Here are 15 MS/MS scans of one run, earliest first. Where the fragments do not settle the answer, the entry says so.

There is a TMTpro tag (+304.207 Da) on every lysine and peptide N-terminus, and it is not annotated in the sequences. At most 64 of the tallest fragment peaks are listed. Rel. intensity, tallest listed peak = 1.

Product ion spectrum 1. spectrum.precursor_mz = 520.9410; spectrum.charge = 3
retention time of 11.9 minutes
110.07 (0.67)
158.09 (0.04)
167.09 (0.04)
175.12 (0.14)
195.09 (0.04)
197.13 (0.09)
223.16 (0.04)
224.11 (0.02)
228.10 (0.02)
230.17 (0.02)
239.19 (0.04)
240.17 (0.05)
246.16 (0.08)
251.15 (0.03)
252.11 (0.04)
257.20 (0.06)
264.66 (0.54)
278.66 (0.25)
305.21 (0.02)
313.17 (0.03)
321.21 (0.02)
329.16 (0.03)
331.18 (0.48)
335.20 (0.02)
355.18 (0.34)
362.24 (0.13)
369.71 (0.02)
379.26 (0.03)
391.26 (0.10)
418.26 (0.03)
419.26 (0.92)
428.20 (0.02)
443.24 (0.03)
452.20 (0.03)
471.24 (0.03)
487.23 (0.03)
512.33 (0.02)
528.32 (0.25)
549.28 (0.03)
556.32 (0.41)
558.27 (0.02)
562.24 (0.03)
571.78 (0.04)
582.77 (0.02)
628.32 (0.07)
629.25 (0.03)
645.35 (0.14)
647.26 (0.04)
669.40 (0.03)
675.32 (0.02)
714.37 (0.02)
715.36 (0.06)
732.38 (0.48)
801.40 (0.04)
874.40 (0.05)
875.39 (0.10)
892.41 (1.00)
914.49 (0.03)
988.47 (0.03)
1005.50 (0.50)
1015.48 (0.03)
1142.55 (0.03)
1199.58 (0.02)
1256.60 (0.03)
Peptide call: GGFNM[Oxidation]R[Dimethyl]GGNFR - 25%
Explained peaks: 158.09 (y(1)-NH3); 175.12 (y(1)); 305.21 (tag ion); 362.24 (b(1)); 391.26 (a(2)); 419.26 (b(2)); 571.78 (y(9)++); 1142.55 (y(9)); 1199.58 (y(10))

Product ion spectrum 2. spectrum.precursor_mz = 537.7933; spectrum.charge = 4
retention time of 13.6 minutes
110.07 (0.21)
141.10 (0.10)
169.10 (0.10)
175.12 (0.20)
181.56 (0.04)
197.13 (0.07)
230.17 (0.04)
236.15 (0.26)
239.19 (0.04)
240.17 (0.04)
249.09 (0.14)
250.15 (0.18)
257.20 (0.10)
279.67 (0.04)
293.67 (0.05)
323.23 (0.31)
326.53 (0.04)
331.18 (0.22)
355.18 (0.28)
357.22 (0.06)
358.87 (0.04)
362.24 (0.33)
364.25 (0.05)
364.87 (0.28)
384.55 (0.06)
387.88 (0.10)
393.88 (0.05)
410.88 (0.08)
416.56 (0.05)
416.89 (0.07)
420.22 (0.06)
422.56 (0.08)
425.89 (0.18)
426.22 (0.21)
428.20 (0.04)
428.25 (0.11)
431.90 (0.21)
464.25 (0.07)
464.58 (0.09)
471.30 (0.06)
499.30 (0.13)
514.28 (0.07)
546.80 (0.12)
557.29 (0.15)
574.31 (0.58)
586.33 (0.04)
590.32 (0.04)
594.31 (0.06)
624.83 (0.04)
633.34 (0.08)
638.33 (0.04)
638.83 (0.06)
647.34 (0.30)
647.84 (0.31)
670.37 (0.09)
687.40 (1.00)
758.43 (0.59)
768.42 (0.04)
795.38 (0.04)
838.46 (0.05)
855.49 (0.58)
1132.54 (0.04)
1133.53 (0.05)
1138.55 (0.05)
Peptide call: GHSLGTASGNPHLDPRAR as its M+1 isotope - 40%
Explained peaks: 110.07 (immonium H); 175.12 (y(1)); 250.15 (b(2)++); 293.67 (b(3)++); 362.24 (b(1)); 464.58 (y(13)+++); 471.30 (a(2)); 499.30 (b(2)); 586.33 (b(3))

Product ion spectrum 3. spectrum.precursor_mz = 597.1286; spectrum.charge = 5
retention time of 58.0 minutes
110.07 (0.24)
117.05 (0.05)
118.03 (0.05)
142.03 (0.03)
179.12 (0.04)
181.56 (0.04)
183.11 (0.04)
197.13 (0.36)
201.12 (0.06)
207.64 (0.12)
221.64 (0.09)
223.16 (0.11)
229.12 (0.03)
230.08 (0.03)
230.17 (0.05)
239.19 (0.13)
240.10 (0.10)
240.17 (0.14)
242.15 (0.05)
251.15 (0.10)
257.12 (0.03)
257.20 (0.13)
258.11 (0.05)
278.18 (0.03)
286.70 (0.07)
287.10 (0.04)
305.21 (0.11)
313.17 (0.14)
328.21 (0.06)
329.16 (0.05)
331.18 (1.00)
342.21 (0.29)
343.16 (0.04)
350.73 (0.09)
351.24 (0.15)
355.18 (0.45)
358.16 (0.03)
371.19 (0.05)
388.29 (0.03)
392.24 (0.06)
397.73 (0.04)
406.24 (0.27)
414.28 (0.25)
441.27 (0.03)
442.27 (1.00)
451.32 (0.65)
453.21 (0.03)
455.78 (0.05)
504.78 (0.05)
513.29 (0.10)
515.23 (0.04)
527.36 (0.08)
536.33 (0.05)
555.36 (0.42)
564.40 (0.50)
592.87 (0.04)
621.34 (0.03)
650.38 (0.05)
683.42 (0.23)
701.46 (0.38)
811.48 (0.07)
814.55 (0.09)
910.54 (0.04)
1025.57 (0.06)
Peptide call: none found

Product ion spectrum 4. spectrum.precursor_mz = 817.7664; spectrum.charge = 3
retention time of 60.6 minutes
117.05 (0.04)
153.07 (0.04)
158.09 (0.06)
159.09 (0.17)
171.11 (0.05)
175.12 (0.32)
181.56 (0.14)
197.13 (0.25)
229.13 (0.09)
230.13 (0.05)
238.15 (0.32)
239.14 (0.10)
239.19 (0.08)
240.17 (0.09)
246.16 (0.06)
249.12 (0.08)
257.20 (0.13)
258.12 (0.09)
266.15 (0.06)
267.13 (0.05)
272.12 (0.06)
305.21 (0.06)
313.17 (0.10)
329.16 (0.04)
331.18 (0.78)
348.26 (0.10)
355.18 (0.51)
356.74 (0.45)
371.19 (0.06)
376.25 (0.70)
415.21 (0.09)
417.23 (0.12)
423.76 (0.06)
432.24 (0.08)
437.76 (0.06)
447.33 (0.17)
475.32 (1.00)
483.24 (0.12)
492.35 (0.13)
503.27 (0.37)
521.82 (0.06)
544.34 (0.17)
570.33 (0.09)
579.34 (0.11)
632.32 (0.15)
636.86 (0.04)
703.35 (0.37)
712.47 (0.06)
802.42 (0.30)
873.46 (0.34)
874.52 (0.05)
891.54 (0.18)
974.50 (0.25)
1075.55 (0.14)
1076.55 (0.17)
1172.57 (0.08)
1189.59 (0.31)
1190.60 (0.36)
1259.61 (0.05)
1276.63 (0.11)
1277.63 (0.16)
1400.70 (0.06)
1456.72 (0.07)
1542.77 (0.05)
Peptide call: AVGSPATATPDLVSM[Oxidation]ATTQGVR as its M+1 isotope - 50%; AVGSPATATPDLVSM[Oxidation]ATTQ[Deamidated]GVR - 10%
The extra dalton could be deamidation or an isotope peak.
Explained peaks for the leading candidate: 158.09 (y(1)-NH3); 175.12 (y(1)); 305.21 (tag ion); 331.18 (y(6)++); 348.26 (a(1)); 371.19 (internal TATP); 376.25 (b(1)); 447.33 (a(2)); 475.32 (b(2)); 1276.63 (y(12)-NH3); 1277.63 (y(12)-NH3 13C)

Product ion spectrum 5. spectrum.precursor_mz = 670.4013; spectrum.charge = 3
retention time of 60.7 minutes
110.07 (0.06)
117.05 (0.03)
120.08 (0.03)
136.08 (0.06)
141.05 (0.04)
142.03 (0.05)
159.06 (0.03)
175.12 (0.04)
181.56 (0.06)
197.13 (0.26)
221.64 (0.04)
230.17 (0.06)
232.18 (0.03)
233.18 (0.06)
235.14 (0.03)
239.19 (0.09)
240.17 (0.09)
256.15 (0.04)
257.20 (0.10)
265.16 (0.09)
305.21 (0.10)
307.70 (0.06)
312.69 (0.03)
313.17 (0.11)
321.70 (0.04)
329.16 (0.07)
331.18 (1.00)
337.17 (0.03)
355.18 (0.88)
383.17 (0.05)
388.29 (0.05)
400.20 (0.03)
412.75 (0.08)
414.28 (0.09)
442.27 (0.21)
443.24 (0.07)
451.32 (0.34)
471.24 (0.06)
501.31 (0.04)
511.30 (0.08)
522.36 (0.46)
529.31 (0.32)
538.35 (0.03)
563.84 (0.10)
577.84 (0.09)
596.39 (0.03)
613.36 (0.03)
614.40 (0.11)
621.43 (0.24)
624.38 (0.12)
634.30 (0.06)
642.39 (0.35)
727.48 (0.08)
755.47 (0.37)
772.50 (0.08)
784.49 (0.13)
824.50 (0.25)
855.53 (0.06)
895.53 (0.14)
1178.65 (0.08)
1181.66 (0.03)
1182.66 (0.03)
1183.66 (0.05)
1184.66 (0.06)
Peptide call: HGRSLALSVAVNVAPGR as its M+1 isotope - 45%
Explained peaks: 110.07 (immonium H); 175.12 (y(1)); 221.64 (b(1)++); 305.21 (tag ion); 414.28 (a(1)); 442.27 (b(1)); 511.30 (b(7)-H2O++); 563.84 (b(8)++); 613.36 (y(6)); 755.47 (b(12)++); 855.53 (b(5))

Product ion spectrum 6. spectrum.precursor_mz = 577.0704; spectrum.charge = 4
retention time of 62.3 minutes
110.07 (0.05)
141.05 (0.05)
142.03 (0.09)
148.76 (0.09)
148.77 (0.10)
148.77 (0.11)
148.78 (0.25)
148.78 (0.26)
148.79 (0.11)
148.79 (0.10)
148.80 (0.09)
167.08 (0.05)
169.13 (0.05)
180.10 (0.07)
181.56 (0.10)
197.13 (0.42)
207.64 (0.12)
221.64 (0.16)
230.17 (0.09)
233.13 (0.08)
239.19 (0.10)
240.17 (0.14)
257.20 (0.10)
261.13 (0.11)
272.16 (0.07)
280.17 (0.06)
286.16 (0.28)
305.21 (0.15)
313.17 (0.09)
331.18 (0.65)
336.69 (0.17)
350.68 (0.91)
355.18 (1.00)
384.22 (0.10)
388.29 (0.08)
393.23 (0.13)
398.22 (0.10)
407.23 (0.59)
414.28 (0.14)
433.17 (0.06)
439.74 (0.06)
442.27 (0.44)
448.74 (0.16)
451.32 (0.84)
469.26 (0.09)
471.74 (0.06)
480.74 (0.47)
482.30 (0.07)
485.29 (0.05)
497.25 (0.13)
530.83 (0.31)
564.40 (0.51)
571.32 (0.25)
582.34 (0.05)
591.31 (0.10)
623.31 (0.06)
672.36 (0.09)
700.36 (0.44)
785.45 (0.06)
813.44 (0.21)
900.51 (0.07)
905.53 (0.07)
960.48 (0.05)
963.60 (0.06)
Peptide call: GNM[Oxidation]RAQQSAVRLTEIGPR as its M+1 isotope - 70%
Explained peaks: 221.64 (y(4)++); 286.16 (y(5)++); 305.21 (tag ion); 336.69 (y(6)++); 384.22 (y(7)-H2O++); 393.23 (y(7)++); 442.27 (y(4)); 571.32 (y(5)); 623.31 (b(3)); 672.36 (y(6)); 785.45 (y(7))

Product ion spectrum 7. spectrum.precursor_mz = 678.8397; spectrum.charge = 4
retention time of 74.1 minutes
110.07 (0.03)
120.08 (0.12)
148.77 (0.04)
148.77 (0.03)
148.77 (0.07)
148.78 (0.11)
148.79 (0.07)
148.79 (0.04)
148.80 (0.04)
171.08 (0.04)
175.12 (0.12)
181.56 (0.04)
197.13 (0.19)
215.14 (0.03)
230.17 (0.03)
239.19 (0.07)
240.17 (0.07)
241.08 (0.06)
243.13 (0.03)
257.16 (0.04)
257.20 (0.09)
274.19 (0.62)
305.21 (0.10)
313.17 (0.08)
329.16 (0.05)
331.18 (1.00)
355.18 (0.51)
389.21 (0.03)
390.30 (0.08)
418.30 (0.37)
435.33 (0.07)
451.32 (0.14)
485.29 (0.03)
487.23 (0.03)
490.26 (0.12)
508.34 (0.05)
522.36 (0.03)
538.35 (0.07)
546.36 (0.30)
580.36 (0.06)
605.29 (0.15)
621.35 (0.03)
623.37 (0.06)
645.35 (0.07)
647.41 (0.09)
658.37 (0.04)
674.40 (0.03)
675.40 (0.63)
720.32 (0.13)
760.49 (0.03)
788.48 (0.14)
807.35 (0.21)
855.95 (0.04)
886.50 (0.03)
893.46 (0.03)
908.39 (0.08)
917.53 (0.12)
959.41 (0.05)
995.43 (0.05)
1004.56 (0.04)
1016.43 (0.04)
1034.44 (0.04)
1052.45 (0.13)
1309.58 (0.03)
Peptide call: QLEM[Oxidation]WQPRESGN[Deamidated]PEEEK - 35%; QLEM[Oxidation]WQ[Deamidated]PRESGNPEEEK - 10%
Explained peaks for the leading candidate: 305.21 (tag ion); 451.32 (y(1)); 546.36 (b(2)); 580.36 (y(2)); 647.41 (a(3)); 658.37 (b(3)-NH3); 675.40 (b(3))

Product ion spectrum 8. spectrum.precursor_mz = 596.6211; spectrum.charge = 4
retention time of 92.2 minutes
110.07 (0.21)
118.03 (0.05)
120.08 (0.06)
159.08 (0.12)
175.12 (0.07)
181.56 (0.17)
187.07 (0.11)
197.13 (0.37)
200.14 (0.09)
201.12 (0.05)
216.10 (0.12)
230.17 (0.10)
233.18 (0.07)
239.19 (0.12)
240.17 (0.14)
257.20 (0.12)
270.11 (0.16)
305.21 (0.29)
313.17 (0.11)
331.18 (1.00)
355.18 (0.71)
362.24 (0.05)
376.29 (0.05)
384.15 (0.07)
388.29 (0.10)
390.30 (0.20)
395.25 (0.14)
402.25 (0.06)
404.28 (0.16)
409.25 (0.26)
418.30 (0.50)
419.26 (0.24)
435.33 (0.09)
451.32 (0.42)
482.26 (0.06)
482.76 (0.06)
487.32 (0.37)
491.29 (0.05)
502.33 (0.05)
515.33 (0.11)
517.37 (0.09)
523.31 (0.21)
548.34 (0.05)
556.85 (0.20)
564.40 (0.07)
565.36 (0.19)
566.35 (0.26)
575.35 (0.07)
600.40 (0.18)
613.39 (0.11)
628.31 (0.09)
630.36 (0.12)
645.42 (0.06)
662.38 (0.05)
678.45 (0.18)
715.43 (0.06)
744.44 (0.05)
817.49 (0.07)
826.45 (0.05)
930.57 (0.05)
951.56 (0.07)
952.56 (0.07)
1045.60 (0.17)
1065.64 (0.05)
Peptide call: GELVGGLDIVKELK as its M+1 isotope - 80%
Explained peaks: 305.21 (tag ion); 362.24 (b(1)); 451.32 (y(1)); 491.29 (b(2)); 564.40 (y(2)); 817.49 (b(6)); 930.57 (b(7)); 1045.60 (b(8))

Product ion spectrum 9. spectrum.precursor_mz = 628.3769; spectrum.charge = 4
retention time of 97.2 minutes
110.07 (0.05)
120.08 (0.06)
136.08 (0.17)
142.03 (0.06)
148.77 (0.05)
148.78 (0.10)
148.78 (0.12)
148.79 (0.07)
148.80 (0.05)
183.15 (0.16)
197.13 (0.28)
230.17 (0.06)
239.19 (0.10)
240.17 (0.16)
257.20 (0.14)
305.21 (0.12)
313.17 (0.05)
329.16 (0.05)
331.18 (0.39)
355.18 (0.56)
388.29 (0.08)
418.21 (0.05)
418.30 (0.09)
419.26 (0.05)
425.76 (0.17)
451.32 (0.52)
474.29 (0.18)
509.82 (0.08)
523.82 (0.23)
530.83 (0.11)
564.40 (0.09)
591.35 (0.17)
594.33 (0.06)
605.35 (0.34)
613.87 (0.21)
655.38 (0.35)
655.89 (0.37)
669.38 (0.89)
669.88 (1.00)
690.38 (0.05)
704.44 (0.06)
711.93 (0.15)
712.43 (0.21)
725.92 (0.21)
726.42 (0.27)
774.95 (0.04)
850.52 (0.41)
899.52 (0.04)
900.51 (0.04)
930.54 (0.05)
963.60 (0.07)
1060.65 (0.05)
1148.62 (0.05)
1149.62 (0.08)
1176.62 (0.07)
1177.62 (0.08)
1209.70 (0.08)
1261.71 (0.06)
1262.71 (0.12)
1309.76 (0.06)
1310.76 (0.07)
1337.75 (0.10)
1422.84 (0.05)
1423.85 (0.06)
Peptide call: LM[Oxidation]RQLLVINESIESIK - 70%
Explained peaks: 305.21 (tag ion); 418.30 (b(1)); 451.32 (y(1)); 564.40 (y(2)); 930.54 (b(13)++)

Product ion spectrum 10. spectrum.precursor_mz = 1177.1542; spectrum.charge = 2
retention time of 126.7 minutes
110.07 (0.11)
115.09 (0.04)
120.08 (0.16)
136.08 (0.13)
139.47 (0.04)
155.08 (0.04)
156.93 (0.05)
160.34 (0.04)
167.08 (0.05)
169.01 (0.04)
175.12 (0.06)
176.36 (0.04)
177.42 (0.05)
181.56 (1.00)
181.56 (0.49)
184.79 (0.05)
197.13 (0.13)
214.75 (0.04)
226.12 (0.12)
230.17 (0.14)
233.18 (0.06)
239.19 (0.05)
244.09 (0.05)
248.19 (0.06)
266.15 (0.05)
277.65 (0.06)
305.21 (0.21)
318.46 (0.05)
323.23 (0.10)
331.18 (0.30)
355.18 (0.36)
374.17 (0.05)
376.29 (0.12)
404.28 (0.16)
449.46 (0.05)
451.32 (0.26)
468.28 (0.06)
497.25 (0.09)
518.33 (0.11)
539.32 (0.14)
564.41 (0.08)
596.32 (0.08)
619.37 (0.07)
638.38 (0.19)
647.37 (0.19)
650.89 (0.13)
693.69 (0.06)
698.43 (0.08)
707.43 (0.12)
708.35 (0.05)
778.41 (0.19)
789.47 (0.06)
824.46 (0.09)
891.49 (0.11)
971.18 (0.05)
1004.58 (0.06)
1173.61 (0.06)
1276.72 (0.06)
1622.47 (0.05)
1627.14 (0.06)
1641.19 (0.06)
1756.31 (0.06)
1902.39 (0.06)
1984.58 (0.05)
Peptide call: VNEMIIGGGM[Oxidation]AFTFLK as its M+1 isotope - 60%; VNEMIIGGGMAYTFLK as its M+1 isotope - 40%
More than one sequence is compatible with the scan.
Explained peaks for the leading candidate: 120.08 (immonium F); 305.21 (tag ion); 374.17 (internal EMI); 376.29 (a(1)); 404.28 (b(1)); 451.32 (y(1)); 518.33 (b(2)); 564.41 (y(2)); 619.37 (a(3)); 647.37 (b(3)); 778.41 (b(4)); 891.49 (b(5)); 1004.58 (b(6))

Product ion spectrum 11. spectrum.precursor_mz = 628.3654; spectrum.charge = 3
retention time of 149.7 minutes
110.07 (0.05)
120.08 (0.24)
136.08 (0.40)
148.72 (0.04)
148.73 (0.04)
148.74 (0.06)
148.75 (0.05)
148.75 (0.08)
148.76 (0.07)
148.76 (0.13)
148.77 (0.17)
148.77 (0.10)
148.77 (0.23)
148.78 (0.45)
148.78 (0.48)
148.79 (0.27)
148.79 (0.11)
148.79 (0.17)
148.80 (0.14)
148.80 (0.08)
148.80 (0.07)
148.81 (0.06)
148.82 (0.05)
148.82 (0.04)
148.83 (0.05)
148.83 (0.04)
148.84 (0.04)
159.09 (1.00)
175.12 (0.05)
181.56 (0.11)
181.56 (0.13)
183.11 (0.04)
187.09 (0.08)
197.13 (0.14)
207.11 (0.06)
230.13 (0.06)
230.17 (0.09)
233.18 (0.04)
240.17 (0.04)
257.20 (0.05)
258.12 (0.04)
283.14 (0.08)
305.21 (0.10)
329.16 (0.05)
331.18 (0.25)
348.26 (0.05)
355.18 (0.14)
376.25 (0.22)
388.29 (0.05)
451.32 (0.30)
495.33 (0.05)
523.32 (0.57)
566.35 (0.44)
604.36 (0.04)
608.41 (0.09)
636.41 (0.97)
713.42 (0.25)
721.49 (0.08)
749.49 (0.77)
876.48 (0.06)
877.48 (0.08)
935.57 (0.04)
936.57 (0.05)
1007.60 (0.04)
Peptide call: AFLIWAYFDK as its M+1 isotope - 99%
Explained peaks: 120.08 (immonium F); 136.08 (immonium Y); 159.09 (immonium W); 230.13 (internal WA-CO); 258.12 (internal WA); 305.21 (tag ion); 348.26 (a(1)); 376.25 (b(1)); 451.32 (y(1)); 495.33 (a(2)); 523.32 (b(2)); 566.35 (y(2)); 608.41 (a(3)); 636.41 (b(3)); 713.42 (y(3)); 721.49 (a(4)); 749.49 (b(4)); 876.48 (y(4)); 877.48 (y(4) 13C); 935.57 (b(5)); 936.57 (b(5) 13C)

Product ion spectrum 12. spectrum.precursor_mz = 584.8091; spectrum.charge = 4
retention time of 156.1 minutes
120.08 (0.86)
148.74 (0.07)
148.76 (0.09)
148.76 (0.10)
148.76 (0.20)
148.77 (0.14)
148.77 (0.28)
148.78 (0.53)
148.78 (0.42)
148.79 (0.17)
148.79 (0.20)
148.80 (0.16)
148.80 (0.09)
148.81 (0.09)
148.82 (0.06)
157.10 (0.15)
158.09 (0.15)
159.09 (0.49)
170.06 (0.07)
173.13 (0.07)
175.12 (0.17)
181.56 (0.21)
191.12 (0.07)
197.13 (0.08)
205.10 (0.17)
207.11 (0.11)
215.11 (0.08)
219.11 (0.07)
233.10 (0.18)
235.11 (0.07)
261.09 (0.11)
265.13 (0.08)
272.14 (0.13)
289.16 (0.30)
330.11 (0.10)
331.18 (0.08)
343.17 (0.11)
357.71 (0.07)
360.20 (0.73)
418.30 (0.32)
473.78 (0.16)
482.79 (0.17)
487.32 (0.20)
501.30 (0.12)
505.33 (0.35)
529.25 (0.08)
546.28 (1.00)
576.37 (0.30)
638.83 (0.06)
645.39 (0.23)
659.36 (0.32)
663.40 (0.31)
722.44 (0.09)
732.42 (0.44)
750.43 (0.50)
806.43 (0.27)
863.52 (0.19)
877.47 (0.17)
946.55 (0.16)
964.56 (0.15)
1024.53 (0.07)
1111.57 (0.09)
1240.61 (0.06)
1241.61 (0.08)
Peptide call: LSASSLTMESFAFLWAGGR as its M+1 isotope - 99%
Explained peaks: 120.08 (immonium F); 158.09 (y(1)-NH3); 159.09 (immonium W); 175.12 (y(1)); 191.12 (internal FA-CO); 205.10 (internal TM-CO); 207.11 (internal SF-CO); 215.11 (y(2)-NH3); 219.11 (internal FA); 233.10 (internal TM); 235.11 (internal SF); 261.09 (internal ME); 265.13 (y(5)-NH3++); 272.14 (y(3)-NH3); 289.16 (y(3)); 343.17 (y(4)-NH3); 360.20 (y(4)); 418.30 (b(1)); 487.32 (b(2)-H2O); 505.33 (b(2)); 529.25 (y(5)-NH3); 546.28 (y(5)); 576.37 (b(3)); 645.39 (b(4)-H2O); 659.36 (y(6)); 663.40 (b(4)); 722.44 (a(5)); 732.42 (b(5)-H2O); 750.43 (b(5)); 806.43 (y(7)); 863.52 (b(6)); 877.47 (y(8)); 946.55 (b(7)-H2O); 964.56 (b(7)); 1024.53 (y(9)); 1111.57 (y(10)); 1240.61 (y(11)); 1241.61 (y(11) 13C)

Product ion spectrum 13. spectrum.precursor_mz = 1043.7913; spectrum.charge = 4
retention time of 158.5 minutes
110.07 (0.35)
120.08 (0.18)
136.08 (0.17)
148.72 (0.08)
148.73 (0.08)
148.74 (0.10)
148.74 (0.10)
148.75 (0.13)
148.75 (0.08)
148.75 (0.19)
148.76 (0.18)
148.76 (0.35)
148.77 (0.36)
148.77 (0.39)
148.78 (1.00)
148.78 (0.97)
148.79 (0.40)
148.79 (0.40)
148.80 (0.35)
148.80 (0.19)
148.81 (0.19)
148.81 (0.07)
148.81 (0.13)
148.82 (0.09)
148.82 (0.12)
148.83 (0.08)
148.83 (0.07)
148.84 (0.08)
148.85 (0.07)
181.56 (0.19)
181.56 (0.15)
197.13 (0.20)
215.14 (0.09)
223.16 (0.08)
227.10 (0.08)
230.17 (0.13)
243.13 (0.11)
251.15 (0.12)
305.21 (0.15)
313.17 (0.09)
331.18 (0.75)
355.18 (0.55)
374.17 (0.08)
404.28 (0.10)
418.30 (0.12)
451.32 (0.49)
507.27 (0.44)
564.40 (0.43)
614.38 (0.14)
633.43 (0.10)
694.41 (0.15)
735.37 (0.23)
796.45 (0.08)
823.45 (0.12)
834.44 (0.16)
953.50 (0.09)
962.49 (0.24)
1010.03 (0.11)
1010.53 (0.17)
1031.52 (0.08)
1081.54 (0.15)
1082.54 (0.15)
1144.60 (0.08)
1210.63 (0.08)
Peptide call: IFEEEEVEFISVPVPEFADSDPANIVHDFNK as its M+1 isotope - 50%; IFEEEEVEFISVPVPEFADSDPANIVHDFN[Deamidated]K - 5%
The extra dalton could be deamidation or an isotope peak.
Explained peaks for the leading candidate: 110.07 (immonium H); 120.08 (immonium F); 305.21 (tag ion); 418.30 (b(1)); 451.32 (y(1)); 694.41 (b(3)); 823.45 (b(4)); 1081.54 (b(6)); 1082.54 (b(6) 13C)

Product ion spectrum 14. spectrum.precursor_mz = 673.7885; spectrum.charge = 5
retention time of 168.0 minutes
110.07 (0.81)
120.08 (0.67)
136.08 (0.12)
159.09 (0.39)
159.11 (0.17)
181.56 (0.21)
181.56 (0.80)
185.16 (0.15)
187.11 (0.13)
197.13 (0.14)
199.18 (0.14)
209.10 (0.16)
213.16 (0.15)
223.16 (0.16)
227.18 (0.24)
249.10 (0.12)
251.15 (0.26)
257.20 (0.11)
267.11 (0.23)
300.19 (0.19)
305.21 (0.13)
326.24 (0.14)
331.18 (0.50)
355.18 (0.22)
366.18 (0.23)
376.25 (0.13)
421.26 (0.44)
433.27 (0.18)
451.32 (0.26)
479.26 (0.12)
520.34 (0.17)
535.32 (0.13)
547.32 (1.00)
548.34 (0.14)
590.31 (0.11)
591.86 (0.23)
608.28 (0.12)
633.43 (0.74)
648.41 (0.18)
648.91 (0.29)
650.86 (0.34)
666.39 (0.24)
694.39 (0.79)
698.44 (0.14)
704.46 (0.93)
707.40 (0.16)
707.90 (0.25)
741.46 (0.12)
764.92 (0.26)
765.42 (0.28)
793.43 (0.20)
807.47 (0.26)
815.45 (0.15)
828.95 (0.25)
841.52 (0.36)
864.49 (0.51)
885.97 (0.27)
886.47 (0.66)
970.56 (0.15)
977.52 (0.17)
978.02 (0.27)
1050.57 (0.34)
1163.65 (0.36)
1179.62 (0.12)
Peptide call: AGNFIGWLHIDGANLSVLLVEHALS[Dehydrated]K - 90%
Explained peaks: 110.07 (immonium H); 120.08 (immonium F); 159.09 (immonium W); 159.11 (internal SV-CO); 185.16 (internal VL-CO); 187.11 (internal SV); 199.18 (internal LL-CO); 209.10 (internal HA); 213.16 (internal VL); 223.16 (internal LH-CO); 227.18 (internal LL); 249.10 (internal EH-H2O); 251.15 (internal LH); 267.11 (internal EH); 300.19 (internal LSV); 305.21 (tag ion); 326.24 (internal VLL); 366.18 (internal HID); 376.25 (b(1)); 421.26 (y(5)++); 433.27 (b(2)); 451.32 (y(1)); 479.26 (internal LHID); 520.34 (y(2)); 535.32 (y(7)++); 547.32 (b(3)); 591.86 (y(8)++); 633.43 (y(3)); 648.41 (y(9)++); 648.91 (y(9)++ 13C); 650.86 (b(9)++); 666.39 (a(4)); 694.39 (b(4)); 704.46 (y(4)); 707.40 (b(10)++); 707.90 (b(10)++ 13C); 741.46 (y(11)++); 764.92 (b(11)++); 765.42 (b(11)++ 13C); 793.43 (b(12)++); 807.47 (b(5)); 828.95 (b(13)++); 841.52 (y(5)); 864.49 (b(6)); 885.97 (b(14)++); 970.56 (y(6)); 977.52 (b(16)-NH3++); 978.02 (b(16)-NH3++ 13C); 1050.57 (b(7)); 1163.65 (b(8))

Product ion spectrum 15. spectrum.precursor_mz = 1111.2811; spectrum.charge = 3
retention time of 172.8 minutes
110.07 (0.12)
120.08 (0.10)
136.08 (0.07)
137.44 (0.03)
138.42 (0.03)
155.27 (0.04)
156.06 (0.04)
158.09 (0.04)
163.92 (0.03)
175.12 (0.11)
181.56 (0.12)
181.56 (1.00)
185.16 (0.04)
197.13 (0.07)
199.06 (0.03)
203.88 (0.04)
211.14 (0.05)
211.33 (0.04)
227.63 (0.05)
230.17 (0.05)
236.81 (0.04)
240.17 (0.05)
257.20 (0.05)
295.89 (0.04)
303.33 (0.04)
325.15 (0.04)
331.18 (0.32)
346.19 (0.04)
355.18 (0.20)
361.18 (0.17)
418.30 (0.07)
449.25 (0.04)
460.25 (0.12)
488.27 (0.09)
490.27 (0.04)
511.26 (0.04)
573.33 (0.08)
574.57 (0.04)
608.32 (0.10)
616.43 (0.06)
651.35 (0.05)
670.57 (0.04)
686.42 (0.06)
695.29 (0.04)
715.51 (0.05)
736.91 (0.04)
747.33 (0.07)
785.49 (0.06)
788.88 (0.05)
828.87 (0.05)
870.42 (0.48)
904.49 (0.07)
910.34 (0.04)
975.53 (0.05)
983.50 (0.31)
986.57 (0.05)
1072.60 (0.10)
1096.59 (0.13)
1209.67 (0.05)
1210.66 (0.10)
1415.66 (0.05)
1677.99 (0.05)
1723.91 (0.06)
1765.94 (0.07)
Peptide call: ESSFDIILSGLVPGSTTLHSAEILAEIAR as its M+1 isotope - 90%
Explained peaks: 110.07 (immonium H); 120.08 (immonium F); 158.09 (y(1)-NH3); 175.12 (y(1)); 608.32 (b(3)); 785.49 (y(7)); 870.42 (b(5)); 983.50 (b(6)); 1072.60 (y(10)); 1096.59 (b(7)); 1209.67 (b(8)); 1210.66 (b(8) 13C); 1765.94 (y(17))

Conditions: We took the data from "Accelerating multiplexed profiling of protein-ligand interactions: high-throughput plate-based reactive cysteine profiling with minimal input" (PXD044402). Organism: Homo sapiens. HEK293T lysate (10–20 µg) treated with compounds (50 µM, 1 h), DBIA probe labelling, SP3 one-pot digestion (Lys-C/trypsin), TMT 18-plex labelling, streptavidin enrichment of probe-labelled cysteine peptides, fractionation, Orbitrap Eclipse LC-MS/MS. Experimental condition: strain: HEK293T; material: cell lysate; extract: DBIA-labelled cysteine peptides, streptavidin enrichment. Protease used: trypsin. Recorded with HCD fragmentation (instrument: Orbitrap Eclipse).